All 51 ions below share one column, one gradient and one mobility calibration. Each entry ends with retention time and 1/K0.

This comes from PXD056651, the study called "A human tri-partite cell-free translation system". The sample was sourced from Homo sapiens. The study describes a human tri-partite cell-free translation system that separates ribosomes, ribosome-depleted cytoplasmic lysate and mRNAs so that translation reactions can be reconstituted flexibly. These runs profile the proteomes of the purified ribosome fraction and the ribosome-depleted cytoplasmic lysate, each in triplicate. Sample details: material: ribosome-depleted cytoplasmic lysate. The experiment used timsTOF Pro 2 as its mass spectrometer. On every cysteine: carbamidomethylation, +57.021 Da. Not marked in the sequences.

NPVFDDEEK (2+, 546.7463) RT 29.2 min; 1/K0 = 0.872
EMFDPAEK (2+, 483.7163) RT 37.3 min; 1/K0 = 0.819
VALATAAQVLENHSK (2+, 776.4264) RT 61.2 min; 1/K0 = 1.103
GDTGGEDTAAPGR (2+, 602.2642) RT 11.2 min; 1/K0 = 0.856
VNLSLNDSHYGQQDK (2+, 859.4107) RT 39.2 min; 1/K0 = 1.096
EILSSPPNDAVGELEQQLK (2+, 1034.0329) RT 87.6 min; 1/K0 = 1.174
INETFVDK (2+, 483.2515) RT 32.8 min; 1/K0 = 0.795
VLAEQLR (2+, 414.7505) RT 30.5 min; 1/K0 = 0.779
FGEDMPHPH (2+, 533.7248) RT 30.9 min; 1/K0 = 0.858
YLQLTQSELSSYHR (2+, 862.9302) RT 55.5 min; 1/K0 = 1.099
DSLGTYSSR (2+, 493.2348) RT 21.6 min; 1/K0 = 0.833
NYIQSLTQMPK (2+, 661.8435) RT 67.0 min; 1/K0 = 1.011
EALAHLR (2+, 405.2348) RT 19.1 min; 1/K0 = 0.770
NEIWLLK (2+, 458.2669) RT 73.4 min; 1/K0 = 0.788
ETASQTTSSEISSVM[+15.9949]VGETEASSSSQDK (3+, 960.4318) RT 49.2 min; 1/K0 = 1.122
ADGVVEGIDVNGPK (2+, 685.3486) RT 52.9 min; 1/K0 = 0.970
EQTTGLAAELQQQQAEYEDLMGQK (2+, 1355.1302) RT 89.8 min; 1/K0 = 1.327
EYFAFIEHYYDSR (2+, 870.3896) RT 80.9 min; 1/K0 = 1.120
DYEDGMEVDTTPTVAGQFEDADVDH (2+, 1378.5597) RT 80.6 min; 1/K0 = 1.327
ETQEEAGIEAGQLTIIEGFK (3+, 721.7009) RT 92.8 min; 1/K0 = 0.992
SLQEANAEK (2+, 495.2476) RT 10.9 min; 1/K0 = 0.798
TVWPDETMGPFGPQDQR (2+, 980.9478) RT 79.8 min; 1/K0 = 1.124
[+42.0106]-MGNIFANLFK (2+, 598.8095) RT 106.3 min; 1/K0 = 0.930
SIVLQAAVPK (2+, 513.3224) RT 58.4 min; 1/K0 = 0.860
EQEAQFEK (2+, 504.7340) RT 15.5 min; 1/K0 = 0.821
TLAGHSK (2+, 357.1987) RT 2.0 min; 1/K0 = 0.711
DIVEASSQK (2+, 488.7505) RT 18.6 min; 1/K0 = 0.798
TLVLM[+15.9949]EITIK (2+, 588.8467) RT 97.6 min; 1/K0 = 0.948
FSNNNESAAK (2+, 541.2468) RT 9.3 min; 1/K0 = 0.827
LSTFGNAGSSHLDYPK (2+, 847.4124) RT 48.1 min; 1/K0 = 1.112
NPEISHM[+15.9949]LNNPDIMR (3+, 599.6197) RT 49.4 min; 1/K0 = 0.846
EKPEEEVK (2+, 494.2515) RT 9.1 min; 1/K0 = 0.815
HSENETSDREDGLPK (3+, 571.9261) RT 13.5 min; 1/K0 = 0.838
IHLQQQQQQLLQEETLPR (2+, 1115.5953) RT 61.2 min; 1/K0 = 1.205
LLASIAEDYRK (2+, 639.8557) RT 46.3 min; 1/K0 = 0.979
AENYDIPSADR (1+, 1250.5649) RT 35.4 min; 1/K0 = 1.536
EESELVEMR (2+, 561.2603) RT 40.7 min; 1/K0 = 0.870
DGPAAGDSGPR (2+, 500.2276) RT 11.4 min; 1/K0 = 0.818
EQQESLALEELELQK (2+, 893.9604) RT 76.1 min; 1/K0 = 1.102
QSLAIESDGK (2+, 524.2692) RT 27.5 min; 1/K0 = 0.830
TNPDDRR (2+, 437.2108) RT 2.0 min; 1/K0 = 0.753
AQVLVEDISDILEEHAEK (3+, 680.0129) RT 96.9 min; 1/K0 = 0.923
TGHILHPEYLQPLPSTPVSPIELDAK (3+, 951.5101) RT 84.0 min; 1/K0 = 1.036
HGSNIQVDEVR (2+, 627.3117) RT 21.3 min; 1/K0 = 0.919
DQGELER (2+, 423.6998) RT 12.6 min; 1/K0 = 0.762
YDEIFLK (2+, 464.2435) RT 59.7 min; 1/K0 = 0.809
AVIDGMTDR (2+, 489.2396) RT 33.9 min; 1/K0 = 0.822
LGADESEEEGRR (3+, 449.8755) RT 11.8 min; 1/K0 = 0.745
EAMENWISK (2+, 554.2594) RT 51.0 min; 1/K0 = 0.852
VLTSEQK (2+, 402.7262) RT 10.0 min; 1/K0 = 0.756
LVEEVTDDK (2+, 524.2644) RT 25.6 min; 1/K0 = 0.833